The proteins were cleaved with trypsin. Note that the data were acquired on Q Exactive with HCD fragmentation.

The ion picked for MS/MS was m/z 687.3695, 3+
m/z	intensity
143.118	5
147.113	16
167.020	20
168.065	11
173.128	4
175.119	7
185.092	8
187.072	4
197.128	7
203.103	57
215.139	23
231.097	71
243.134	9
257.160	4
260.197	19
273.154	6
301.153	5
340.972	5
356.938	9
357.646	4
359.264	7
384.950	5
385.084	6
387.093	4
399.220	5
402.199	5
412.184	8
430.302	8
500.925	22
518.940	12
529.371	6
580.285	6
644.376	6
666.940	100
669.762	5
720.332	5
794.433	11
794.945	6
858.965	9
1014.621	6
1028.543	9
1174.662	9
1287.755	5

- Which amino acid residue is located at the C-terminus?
  Lysine, i.e. K.

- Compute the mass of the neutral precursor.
  A neutral mass of 2059.087 Da follows from (m/z − 1.00728) × 3.

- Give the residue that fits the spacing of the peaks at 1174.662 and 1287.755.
  The gap is 113.093, which matches leucine or isoleucine (L/I), residue mass 113.084.

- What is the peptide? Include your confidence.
  TEIEGSGVLC(+57.02)KEDIVAVLK
P(correct): 99%

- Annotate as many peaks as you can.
  231.097 is b2, 203.103 is a2, 215.139 is int(EI-CO), 260.197 is y2, 147.113 is y1, 794.433 is y15++, 1174.662 is y10, 243.134 is int(EI), 858.965 is y16++, 430.302 is y4, 359.264 is y3, 1014.621 is y9, 529.371 is y5, 644.376 is y11++, 1287.755 is y11, 301.153 is int(GSGV), 187.072 is int(EG)

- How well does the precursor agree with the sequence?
  The error is -0.2 ppm relative to the theoretical m/z of 687.3696.